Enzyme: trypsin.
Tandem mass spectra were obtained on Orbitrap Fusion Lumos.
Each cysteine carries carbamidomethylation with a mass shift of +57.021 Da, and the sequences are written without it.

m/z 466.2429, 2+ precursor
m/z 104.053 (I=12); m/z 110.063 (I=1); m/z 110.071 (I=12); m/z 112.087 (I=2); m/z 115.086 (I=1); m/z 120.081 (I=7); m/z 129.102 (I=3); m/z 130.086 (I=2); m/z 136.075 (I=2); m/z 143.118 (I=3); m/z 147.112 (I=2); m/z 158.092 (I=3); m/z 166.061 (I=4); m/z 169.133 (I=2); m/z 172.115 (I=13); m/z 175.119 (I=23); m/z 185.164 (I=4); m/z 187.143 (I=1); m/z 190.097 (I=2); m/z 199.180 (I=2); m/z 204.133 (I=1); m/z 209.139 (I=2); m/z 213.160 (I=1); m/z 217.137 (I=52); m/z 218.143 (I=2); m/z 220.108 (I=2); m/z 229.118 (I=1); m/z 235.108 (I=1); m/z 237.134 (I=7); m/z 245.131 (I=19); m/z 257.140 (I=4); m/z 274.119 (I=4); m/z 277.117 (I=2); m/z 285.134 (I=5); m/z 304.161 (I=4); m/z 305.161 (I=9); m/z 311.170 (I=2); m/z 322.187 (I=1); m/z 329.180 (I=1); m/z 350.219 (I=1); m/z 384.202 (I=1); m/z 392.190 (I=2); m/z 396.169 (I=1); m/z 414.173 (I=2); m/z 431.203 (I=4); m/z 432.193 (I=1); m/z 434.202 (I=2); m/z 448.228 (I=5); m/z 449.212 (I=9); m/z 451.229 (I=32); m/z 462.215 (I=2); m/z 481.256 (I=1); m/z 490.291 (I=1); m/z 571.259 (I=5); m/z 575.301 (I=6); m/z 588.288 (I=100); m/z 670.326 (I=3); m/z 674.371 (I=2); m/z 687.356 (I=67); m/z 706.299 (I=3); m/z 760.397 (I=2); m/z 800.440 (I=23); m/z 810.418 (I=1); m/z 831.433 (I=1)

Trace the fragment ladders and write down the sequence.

Precursor m/z 466.2429, charge 2+, neutral mass 930.471 Da.

Reading the y ions from the C-terminus, with water plus a proton (19.018) as the start:
y1 175.119: +156.101 = R
y2 304.161: +129.042 = E
y3 451.229: +147.068 = F
y4 588.288: +137.059 = H
y5 687.356: +99.068 = V
y6 800.440: +113.084 = L/I
How far from the last y ion to MH+? 131.04 = M

b ions, from the N-terminus, starting at a proton (1.007):
b2 245.131: +244.124 = a gap that could be F + P, or L/I + M
b4 481.256: +236.125 = a gap that could be H + V
From: last b ion; to: whole peptide (MH+ - H2O); difference: 432.21 = an unresolved gap

The match is MLVHFER (calculated mass 930.475 Da). Telling L from I takes more than these masses.

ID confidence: high
Peak assignments: imm M 104.05; imm H 110.07; imm R-17 112.09; imm F 120.08; y1-17 158.09; y1 175.12; LV-28 internal 185.16; VH-28 internal 209.14; LV internal 213.16; a2 217.14; VH internal 237.13; b2 245.13; HF-28 internal 257.14; FE internal 277.12; HF internal 285.13; y2 304.16; LVH internal 350.22; VHF internal 384.20; y3-17 434.20; y3 451.23; b4 481.26; y4-17 571.26; y4 588.29; y5-17 670.33; y5 687.36; y6 800.44